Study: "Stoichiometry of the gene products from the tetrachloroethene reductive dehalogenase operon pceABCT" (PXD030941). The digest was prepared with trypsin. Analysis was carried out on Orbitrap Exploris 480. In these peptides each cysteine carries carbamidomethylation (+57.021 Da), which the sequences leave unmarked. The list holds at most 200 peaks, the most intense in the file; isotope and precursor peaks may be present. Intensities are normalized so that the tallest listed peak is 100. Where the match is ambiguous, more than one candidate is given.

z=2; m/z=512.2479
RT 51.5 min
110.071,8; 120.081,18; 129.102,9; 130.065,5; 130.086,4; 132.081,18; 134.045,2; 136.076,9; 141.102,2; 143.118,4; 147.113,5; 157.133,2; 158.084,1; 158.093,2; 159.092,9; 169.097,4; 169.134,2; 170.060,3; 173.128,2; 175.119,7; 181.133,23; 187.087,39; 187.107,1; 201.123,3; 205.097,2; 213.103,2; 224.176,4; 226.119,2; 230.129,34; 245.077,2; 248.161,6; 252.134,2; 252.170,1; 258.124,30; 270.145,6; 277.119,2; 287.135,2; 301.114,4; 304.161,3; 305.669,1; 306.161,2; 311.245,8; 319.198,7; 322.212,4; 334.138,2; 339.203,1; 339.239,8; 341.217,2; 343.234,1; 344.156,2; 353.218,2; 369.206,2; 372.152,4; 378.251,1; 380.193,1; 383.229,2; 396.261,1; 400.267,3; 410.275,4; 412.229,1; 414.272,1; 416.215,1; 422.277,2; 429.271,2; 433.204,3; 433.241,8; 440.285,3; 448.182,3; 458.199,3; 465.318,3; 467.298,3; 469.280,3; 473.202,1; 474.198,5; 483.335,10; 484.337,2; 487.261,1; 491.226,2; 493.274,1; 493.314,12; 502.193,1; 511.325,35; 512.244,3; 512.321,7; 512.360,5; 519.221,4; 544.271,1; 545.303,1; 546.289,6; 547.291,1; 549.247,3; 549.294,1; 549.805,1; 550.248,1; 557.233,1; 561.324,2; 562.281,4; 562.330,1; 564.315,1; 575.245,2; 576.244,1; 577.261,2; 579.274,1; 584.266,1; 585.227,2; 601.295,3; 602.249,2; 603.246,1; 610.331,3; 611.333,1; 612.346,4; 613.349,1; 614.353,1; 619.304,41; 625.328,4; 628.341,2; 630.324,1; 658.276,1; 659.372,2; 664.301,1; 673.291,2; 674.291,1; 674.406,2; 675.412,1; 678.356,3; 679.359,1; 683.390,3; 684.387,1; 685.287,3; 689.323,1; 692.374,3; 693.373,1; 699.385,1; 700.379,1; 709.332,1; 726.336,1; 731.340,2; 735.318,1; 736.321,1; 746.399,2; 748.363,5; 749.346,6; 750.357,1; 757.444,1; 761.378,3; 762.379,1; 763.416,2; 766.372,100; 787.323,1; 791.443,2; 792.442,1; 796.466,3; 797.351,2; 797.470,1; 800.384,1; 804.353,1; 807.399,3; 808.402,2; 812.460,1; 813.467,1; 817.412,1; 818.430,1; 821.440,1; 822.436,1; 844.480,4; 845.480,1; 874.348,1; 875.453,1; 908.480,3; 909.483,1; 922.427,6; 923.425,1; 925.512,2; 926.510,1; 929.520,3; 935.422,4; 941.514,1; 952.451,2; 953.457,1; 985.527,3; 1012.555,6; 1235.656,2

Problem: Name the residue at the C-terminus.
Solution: K, lysine.

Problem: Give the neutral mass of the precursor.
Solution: From (m/z − 1.00728) × 2 we get 1022.481 Da.

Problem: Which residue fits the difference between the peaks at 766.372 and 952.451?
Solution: Observed difference: 186.079. Matching residue: tryptophan (W). Residue mass: 186.079.

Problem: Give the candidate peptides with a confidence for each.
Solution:
  AWFGENATK (99%)

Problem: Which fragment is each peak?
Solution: 147.113 y1 | 248.161 y2 | 319.198 y3 | 433.241 y4 | 562.281 y5 | 619.304 y6 | 766.372 y7 | 952.451 y8 | 258.124 b2 | 129.102 y1-H2O | 130.086 y1-NH3 | 416.215 y4-NH3 | 544.271 y5-H2O | 601.295 y6-H2O | 748.363 y7-H2O | 749.346 y7-NH3 | 935.422 y8-NH3 | 230.129 a2 | 512.244 precursor^2+ | 205.097 FG internal | 287.135 NAT internal | 301.114 GEN internal | 334.138 FGE internal | 372.152 GENA internal | 448.182 FGEN internal | 120.081 immonium F | 159.092 immonium W | 750.357 y7-NH3 iso1 | 953.457 y8 iso1